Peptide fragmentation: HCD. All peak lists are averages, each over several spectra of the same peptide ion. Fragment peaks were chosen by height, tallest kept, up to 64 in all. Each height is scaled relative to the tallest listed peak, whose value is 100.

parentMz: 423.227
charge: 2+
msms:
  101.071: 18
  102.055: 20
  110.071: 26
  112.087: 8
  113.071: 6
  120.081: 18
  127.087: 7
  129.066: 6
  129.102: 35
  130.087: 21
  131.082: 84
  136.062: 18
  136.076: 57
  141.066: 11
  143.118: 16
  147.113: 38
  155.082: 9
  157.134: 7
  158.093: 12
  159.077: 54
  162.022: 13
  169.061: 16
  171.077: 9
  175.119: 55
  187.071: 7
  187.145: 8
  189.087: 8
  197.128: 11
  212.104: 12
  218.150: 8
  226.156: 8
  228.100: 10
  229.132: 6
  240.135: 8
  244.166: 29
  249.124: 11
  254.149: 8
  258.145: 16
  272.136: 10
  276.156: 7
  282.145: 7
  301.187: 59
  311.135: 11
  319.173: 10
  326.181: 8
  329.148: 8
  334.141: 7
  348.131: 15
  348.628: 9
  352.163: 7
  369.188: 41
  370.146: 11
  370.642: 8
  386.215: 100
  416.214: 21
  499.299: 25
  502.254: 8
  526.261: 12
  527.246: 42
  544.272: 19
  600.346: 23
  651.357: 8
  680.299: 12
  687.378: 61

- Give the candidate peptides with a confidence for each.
  SASTIPNR 0.99

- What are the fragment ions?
  175.119 y1 | 386.215 y3 | 499.299 y4 | 600.346 y5 | 687.378 y6 | 159.077 b2 | 158.093 y1-17 | 272.136 y2-17 | 369.188 y3-17 | 141.066 b2-18 | 228.100 b3-18 | 329.148 b4-18 | 131.082 a2 | 112.087 imm. R-17

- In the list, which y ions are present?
  y1, y3, y4, y5 and y6.